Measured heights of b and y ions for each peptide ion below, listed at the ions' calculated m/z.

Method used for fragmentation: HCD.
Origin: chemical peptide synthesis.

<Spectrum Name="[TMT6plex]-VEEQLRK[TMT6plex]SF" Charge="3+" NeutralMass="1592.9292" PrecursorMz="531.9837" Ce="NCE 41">
<mz>166.086 253.118 329.239 440.284 458.281 492.787 504.314 568.835 587.324 610.376 633.356 715.382 828.466 984.568 1265.705</mz>
<rel_int>318 197 484 91 848 106 272 257 999 620 333 711 242 121 257</rel_int>
<annotation>"y1" "y2" "b1" "y5++" "b2" "b6++" "y6++" "y7++" "b3" "y3" "y8++" "b4" "b5" "b6" "y8"</annotation>
</Spectrum>

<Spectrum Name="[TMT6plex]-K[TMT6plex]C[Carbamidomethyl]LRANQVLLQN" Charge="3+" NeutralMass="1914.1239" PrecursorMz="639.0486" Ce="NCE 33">
<mz>133.061 261.119 294.218 374.203 508.826 586.356 601.366 665.395 714.929 771.471 828.013 892.042</mz>
<rel_int>326 204 20 41 31 10 41 367 714 999 428 102</rel_int>
<annotation>"y1" "y2" "b1++" "y3" "b4++" "y5" "b6++" "b7++" "b8++" "b9++" "b10++" "b11++"</annotation>
</Spectrum>

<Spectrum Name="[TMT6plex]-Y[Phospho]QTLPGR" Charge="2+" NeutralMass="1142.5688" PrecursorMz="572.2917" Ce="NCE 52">
<mz>175.119 232.140 329.193 442.277 473.200 543.325 601.258 671.383 702.306</mz>
<rel_int>999 110 709 140 699 70 450 30 90</rel_int>
<annotation>"y1" "y2" "y3" "y4" "b1" "y5" "b2" "y6" "b3"</annotation>
</Spectrum>

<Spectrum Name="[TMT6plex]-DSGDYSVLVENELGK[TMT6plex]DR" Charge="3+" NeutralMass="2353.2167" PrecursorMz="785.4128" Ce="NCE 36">
<mz>175.119 290.146 345.197 352.716 409.258 432.229 473.780 489.251 530.801 595.322 604.278 644.857 701.399 704.425 794.449 817.509 854.373 875.980 946.552 953.441 962.005 1005.521 1060.595 1066.525 1090.560 1165.594 1189.637 1288.706 1294.636 1401.790 1537.722</mz>
<rel_int>999 49 366 73 317 97 97 49 366 146 828 171 171 268 195 195 609 439 146 779 97 317 317 585 707 219 463 366 195 219 73</rel_int>
<annotation>"y1" "y2" "b1" "y4++" "y5++" "b2" "y6++" "b3" "y7++" "y8++" "b4" "y9++" "y10++" "y4" "y12++" "y5" "b6" "y13++" "y6" "b7" "y15++" "y16++" "y7" "b8" "b16++" "b9" "y8" "y9" "b10" "y10" "b12"</annotation>
</Spectrum>

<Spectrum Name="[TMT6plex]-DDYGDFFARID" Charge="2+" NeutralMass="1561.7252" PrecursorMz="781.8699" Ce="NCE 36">
<mz>247.129 345.197 403.230 460.224 474.267 621.336 623.287 658.809 680.309 715.351 768.404 795.336 883.431 940.452 942.404 1089.473 1103.516 1160.510 1218.543</mz>
<rel_int>70 250 60 639 60 50 100 889 70 130 749 999 30 80 420 150 350 100 160</rel_int>
<annotation>"y2" "b1" "y3" "b2" "y4" "y5" "b3" "b9++" "b4" "b10++" "y6" "b5" "y7" "y8" "b6" "b7" "y9" "b8" "y10"</annotation>
</Spectrum>

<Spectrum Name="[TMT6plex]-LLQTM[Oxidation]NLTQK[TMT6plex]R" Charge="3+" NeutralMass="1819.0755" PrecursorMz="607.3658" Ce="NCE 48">
<mz>175.119 266.692 330.721 343.254 381.245 437.787 456.338 494.809 532.377 584.397 660.435 685.445 761.483 832.480 874.567 988.610</mz>
<rel_int>519 30 140 999 50 30 819 60 30 400 20 170 60 20 20 20</rel_int>
<annotation>"y1" "y2++" "y3++" "b1" "y4++" "y5++" "b2" "y6++" "y2" "b3" "y3" "b4" "y4" "b5" "y5" "y6"</annotation>
</Spectrum>

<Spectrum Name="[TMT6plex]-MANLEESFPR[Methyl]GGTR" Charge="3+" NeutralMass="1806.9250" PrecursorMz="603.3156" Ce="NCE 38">
<mz>175.119 276.167 329.193 361.211 390.210 402.727 432.248 446.243 510.765 546.291 560.326 575.286 631.828 657.379 659.375 688.849 709.869 724.368 766.890 788.417 817.414 891.480 917.460 1004.492 1149.565 1151.560</mz>
<rel_int>410 20 90 270 270 50 230 659 340 999 140 80 80 40 629 120 20 280 30 509 230 30 260 260 30 50</rel_int>
<annotation>"y1" "y2" "y6++" "b1" "y4" "y7++" "b2" "y8++" "y9++" "b3" "y5" "y10++" "y11++" "y6" "b4" "y12++" "b10++" "y13++" "b12++" "b5" "b13++" "y8" "b6" "b7" "y10" "b8"</annotation>
</Spectrum>